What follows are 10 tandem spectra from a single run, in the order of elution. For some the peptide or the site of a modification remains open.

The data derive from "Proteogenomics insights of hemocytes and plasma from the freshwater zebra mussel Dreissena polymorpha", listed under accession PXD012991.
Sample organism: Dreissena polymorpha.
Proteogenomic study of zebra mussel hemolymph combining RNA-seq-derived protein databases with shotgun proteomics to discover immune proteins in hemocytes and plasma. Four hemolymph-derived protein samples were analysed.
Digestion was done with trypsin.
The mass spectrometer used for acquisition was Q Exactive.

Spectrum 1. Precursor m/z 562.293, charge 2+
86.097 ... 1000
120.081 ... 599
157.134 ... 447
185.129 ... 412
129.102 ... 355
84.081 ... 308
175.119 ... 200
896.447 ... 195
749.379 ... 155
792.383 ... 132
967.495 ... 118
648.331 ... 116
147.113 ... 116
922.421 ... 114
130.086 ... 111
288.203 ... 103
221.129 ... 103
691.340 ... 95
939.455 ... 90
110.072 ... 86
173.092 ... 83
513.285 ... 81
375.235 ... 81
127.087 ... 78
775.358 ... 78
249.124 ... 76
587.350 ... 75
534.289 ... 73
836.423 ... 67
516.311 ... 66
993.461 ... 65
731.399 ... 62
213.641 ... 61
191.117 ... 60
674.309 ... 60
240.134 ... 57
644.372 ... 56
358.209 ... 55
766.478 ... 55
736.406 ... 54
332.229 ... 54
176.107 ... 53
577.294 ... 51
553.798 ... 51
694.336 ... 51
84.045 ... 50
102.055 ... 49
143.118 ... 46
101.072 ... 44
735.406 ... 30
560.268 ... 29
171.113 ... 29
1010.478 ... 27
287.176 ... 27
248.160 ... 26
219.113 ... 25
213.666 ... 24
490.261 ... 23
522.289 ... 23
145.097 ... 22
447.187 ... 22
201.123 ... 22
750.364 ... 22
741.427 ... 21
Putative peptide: IAFTNSDGK[Carbamyl]K
Conf.: 0.85
Also possible: other (0.15)
Matched peaks:
  84.081 imm(K-17)
  86.097 imm(L/I)
  120.081 imm(F)
  129.102 y1-18
  130.086 y1-17
  147.113 y1
  157.134 a2
  185.129 b2
  191.117 internal-AF-28
  219.113 internal-AF
  221.129 internal-FT-28
  249.124 internal-FT
  358.209 y3-17
  375.235 y3
  490.261 y4
  560.268 y5-17
  577.294 y5
  674.309 y6-17
  691.340 y6
  775.358 y7-17
  792.383 y7
  922.421 y8-17
  939.455 y8
  993.461 y9-17
  1010.478 y9

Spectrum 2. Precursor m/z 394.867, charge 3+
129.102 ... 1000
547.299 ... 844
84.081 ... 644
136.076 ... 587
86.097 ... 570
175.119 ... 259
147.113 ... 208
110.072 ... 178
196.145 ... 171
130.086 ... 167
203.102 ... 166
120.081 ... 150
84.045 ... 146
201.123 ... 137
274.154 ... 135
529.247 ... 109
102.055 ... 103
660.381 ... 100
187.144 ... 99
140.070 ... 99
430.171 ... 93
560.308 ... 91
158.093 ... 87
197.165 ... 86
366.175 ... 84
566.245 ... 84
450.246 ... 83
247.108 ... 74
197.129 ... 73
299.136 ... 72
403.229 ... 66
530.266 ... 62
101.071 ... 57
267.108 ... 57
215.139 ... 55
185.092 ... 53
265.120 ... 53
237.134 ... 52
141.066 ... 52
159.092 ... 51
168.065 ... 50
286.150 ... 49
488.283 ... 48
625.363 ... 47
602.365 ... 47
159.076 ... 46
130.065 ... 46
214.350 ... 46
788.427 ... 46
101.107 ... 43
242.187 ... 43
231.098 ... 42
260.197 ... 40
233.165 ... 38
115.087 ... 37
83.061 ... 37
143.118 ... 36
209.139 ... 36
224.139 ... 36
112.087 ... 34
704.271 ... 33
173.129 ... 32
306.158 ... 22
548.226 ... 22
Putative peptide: TEYYEHVIK selected as M+1
Conf.: 0.85
Also possible: other (0.15)
Matched peaks:
  84.045 imm(E-18)
  84.081 imm(K-17)
  86.097 imm(L/I)
  101.107 imm(K)
  102.055 imm(E)
  110.072 imm(H)
  129.102 y1-18
  130.086 y1-17
  136.076 imm(Y)
  147.113 y1
  203.102 a2
  231.098 b2
  242.187 y2-18
  260.197 y2
  366.175 internal-EHV
  430.171 internal-YEH
  625.363 y5
  788.427 y6

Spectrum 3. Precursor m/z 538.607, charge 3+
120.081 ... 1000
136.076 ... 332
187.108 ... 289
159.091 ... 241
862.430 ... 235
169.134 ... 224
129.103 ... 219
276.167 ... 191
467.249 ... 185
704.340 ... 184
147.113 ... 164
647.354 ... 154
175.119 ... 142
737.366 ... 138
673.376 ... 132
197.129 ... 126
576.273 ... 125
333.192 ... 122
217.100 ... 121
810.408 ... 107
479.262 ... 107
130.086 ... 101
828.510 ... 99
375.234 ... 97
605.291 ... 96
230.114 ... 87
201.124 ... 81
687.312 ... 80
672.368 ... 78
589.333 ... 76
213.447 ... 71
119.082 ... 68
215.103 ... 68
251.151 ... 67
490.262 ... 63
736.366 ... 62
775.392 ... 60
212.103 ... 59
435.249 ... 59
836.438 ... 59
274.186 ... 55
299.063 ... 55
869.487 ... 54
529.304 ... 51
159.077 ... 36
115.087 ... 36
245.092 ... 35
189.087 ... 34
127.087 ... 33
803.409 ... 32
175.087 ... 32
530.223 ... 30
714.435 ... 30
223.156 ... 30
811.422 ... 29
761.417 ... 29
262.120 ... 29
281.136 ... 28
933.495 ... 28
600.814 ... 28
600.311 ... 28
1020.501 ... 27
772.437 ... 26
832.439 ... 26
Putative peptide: HLLDPAYVQGQDTR selected as M+1
Conf.: 0.99
Matched peaks:
  136.076 imm(Y)
  175.119 y1
  223.156 a2
  251.151 b2
  276.167 y2
  479.262 b4
  576.273 y5
  647.354 b6
  687.312 y6-17
  704.340 y6
  803.409 y7
  810.408 b7

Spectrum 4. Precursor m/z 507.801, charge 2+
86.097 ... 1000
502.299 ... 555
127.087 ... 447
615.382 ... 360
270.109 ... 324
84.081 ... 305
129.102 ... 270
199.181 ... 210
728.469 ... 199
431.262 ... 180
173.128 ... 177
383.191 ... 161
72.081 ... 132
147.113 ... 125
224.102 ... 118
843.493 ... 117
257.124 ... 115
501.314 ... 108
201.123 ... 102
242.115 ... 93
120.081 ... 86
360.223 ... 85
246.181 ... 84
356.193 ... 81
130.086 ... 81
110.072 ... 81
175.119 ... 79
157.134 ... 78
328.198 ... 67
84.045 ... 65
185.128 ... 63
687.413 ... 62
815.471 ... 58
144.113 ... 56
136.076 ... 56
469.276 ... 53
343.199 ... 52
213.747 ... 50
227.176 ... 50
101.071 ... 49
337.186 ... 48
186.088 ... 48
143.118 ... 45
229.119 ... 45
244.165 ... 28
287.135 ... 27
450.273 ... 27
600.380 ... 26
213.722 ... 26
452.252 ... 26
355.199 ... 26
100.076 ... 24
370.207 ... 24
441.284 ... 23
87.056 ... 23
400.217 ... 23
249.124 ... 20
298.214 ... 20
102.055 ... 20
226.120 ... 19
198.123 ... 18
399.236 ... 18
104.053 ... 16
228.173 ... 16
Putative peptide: K[Carbamyl]DLLAANVK
Conf.: 0.90
Matched peaks:
  72.081 imm(V)
  84.081 imm(K-17)
  86.097 imm(L/I)
  87.056 imm(N)
  129.102 y1-18
  130.086 y1-17
  144.113 a1
  147.113 y1
  157.134 internal-LA-28
  185.128 internal-LA
  186.088 internal-AN
  199.181 internal-LL-28
  201.123 internal-DL-28
  227.176 internal-LL
  228.173 y2-18
  229.119 internal-DL
  246.181 y2
  257.124 internal-AAN
  270.109 b2-17
  287.135 b2
  298.214 internal-LLA
  343.199 y3-17
  356.193 internal-AANV
  360.223 y3
  370.207 internal-LAAN
  383.191 b3-17
  400.217 b3
  431.262 y4
  502.299 y5
  615.382 y6
  728.469 y7
  843.493 y8

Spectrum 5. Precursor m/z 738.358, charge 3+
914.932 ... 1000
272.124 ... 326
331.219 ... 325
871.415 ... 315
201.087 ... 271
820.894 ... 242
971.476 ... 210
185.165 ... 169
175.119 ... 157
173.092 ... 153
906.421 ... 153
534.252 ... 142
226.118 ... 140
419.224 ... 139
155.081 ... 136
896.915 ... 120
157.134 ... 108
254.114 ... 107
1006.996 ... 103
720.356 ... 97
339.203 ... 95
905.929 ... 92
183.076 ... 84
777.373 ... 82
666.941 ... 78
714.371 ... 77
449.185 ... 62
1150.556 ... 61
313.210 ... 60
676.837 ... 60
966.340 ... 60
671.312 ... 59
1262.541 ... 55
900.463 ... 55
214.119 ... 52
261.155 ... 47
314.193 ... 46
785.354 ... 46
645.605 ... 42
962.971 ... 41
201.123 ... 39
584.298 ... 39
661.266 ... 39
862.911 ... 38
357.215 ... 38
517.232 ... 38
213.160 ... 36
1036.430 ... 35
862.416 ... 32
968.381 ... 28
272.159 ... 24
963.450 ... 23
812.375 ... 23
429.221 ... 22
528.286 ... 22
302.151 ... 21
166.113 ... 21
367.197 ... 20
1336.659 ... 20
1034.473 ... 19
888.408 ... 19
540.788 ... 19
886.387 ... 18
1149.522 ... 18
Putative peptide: EAAISTSNSGQSYSVWVDRR
Conf.: 0.75
Also possible: other (0.25)
Matched peaks:
  166.113 y2^2
  173.092 a2
  175.119 y1
  183.076 b2-18
  201.087 b2
  201.123 internal-IS
  254.114 b3-18
  272.124 b3
  272.159 internal-AIS
  313.210 y2-18
  314.193 y2-17
  331.219 y2
  367.197 b4-18
  429.221 y3-17
  528.286 y4-17
  540.788 y8^2
  584.298 y9^2
  676.837 y11^2
  714.371 y5-17
  720.356 y12^2
  777.373 y13^2
  812.375 y14-17^2
  820.894 y14^2
  862.416 y15-18^2
  862.911 y15-17^2
  871.415 y15^2
  900.463 y7-17
  905.929 y16-18^2
  906.421 y16-17^2
  914.932 y16^2
  962.971 y17-17^2
  971.476 y17^2
  1006.996 y18^2
  1150.556 y9-17

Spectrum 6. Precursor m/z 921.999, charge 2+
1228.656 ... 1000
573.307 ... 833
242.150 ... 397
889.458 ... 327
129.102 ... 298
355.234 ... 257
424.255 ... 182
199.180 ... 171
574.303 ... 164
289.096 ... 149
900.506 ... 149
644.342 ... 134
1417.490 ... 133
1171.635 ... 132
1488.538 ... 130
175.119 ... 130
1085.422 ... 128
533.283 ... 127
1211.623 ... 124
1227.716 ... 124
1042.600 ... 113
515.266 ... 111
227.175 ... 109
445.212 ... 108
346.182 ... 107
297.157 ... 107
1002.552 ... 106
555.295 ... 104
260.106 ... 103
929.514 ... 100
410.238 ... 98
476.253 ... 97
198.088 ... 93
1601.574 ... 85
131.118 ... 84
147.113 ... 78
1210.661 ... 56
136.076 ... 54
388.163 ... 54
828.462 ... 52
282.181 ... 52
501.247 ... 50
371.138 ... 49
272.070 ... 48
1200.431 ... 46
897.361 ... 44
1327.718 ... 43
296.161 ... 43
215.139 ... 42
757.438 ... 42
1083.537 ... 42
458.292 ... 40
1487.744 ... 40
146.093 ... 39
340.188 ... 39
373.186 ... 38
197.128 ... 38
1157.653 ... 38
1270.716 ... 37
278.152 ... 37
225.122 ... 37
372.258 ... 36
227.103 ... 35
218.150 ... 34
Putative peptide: LIQC[Carbamidomethyl]VPELGTNGTIQAK selected as M+1
Conf.: 0.99
Matched peaks:
  129.102 y1-18
  147.113 y1
  199.180 a2
  218.150 y2
  227.175 b2
  340.188 internal-PEL
  355.234 b3
  388.163 internal-QC[Carbamidomethyl]V
  501.247 internal-IQC[Carbamidomethyl]V
  515.266 b4
  889.458 y9
  1002.552 y10
  1210.661 y12-18
  1211.623 y12-17
  1228.656 y12
  1327.718 y13
  1487.744 y14

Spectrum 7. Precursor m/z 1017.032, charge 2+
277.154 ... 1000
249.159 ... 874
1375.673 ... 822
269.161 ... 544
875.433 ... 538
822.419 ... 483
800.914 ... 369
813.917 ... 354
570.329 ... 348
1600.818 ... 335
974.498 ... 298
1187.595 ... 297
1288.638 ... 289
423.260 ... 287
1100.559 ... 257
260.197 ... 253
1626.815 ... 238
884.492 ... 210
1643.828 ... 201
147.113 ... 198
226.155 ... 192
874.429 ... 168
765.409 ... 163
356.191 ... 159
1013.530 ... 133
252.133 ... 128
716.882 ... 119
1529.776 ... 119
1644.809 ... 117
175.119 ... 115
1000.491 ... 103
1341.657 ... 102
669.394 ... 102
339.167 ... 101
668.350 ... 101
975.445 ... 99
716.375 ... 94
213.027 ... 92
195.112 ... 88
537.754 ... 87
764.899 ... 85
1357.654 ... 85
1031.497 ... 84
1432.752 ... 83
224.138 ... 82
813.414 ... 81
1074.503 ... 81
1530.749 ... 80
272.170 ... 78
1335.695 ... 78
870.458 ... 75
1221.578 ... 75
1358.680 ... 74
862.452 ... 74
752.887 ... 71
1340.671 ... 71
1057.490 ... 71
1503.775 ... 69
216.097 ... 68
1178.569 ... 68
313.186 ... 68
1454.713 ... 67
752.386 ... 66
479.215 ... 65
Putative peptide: none found

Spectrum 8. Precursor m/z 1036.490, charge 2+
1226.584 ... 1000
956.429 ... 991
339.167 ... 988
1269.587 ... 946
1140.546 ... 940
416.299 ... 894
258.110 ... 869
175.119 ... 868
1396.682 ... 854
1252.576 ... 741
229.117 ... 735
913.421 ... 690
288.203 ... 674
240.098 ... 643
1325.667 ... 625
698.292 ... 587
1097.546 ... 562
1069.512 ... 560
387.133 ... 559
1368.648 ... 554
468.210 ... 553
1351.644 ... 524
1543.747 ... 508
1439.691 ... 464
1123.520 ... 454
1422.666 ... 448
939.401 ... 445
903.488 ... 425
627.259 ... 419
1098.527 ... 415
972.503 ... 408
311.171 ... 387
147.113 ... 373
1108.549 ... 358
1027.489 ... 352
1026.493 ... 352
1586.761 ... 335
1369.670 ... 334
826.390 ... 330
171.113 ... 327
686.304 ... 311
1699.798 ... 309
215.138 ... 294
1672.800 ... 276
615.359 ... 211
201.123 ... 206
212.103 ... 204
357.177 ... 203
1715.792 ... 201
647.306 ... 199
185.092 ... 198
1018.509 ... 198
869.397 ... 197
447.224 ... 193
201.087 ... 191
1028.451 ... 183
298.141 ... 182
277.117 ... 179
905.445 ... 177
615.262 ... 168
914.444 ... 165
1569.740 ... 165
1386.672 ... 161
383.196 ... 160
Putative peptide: EQVEFAVEAISK[Carbamyl]AC[Carbamidomethyl]YER
Conf.: 0.90
Matched peaks:
  171.113 internal-AV
  175.119 y1
  201.087 internal-EA
  201.123 internal-IS
  229.117 internal-VE
  240.098 b2-18
  258.110 b2
  277.117 internal-EF
  339.167 b3-18
  357.177 b3
  447.224 internal-VEFA
  468.210 b4-18
  627.259 y4
  686.304 b6-18
  698.292 y5
  869.397 y6
  939.401 y7-17
  956.429 y7
  1027.489 precursor-18^2
  1069.512 y8
  1123.520 y9-17
  1140.546 y9
  1252.576 y10-17
  1269.587 y10
  1351.644 y11-17
  1368.648 y11
  1422.666 y12-17
  1439.691 y12
  1569.740 y13-17
  1586.761 y13
  1715.792 y14

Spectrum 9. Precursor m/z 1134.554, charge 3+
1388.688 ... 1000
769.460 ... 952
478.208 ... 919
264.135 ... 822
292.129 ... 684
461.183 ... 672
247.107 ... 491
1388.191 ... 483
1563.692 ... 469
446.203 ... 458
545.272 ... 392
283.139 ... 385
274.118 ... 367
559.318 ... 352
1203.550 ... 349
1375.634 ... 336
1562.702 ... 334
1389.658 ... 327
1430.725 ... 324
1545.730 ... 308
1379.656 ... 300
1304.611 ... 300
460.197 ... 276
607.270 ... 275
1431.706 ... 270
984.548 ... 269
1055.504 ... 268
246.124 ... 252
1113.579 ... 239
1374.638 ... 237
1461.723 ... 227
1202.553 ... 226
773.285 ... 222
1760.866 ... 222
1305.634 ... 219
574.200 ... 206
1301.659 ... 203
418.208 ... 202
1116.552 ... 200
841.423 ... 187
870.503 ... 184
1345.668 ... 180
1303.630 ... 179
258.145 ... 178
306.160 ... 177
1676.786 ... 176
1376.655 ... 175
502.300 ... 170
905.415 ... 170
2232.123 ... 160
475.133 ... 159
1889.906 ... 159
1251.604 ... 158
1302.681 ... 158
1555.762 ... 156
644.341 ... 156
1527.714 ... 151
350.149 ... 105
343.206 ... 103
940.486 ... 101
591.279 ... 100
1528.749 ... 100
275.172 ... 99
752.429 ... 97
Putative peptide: QYWFPANYVVELESKDESTENTPLGNLQK selected as M+2
Conf.: 0.99
Matched peaks:
  258.145 y2-17
  264.135 a2
  274.118 b2-18
  275.172 y2
  283.139 internal-PAN
  292.129 b2
  350.149 internal-YW
  446.203 internal-PANY
  460.197 b3-18
  461.183 b3-17
  478.208 b3
  502.300 y4
  545.272 internal-PANYV
  559.318 y5
  607.270 b4-18
  644.341 internal-PANYVV
  752.429 y7-17
  769.460 y7
  870.503 y8
  984.548 y9
  1113.579 y10
  1301.659 y12
  1379.656 b11-18
  1388.191 y25^2
  1388.688 y25^2 M+1
  1430.725 y13
  1461.723 y26^2
  1527.714 y14-18
  1545.730 y14
  1760.866 y16
  1889.906 y17

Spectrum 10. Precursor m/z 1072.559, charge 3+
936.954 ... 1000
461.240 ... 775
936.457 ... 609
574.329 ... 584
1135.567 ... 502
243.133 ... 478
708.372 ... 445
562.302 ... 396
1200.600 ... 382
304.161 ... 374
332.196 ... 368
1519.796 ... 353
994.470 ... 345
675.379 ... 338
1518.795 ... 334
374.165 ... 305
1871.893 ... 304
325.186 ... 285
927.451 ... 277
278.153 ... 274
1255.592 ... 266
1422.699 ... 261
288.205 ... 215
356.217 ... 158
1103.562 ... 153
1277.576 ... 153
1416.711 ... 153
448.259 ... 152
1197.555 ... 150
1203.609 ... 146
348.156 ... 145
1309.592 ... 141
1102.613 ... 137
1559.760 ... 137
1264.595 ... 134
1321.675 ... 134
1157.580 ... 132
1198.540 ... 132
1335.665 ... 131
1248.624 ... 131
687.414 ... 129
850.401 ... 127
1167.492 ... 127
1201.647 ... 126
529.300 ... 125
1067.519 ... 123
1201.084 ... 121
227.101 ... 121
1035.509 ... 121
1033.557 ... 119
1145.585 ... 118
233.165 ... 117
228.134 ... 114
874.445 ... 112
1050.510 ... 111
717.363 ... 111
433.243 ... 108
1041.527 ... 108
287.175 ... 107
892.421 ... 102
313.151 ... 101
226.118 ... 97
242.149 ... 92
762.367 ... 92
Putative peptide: AFIELIQEGLLDPQSHSSSGAC[Carbamidomethyl]VVLNGLMK selected as M+2
Conf.: 0.85
Also possible: other (0.15)
Matched peaks:
  226.118 internal-PQ
  228.134 internal-LN
  242.149 internal-IQ
  243.133 internal-IE
  278.153 y2
  313.151 internal-PQS
  332.196 b3
  356.217 internal-IEL
  433.243 a4
  448.259 y4
  461.240 b4
  562.302 y5
  574.329 b5
  675.379 y6
  687.414 b6
  927.451 y18-18^2
  936.457 y18^2
  936.954 y18^2 M+1
  1033.557 y9
  1041.527 y20-18^2
  1050.510 y20^2
  1135.567 y22^2
  1248.624 y12
  1255.592 y24-17^2
  1335.665 y13
  1422.699 y14
  1559.760 y15
  1871.893 y18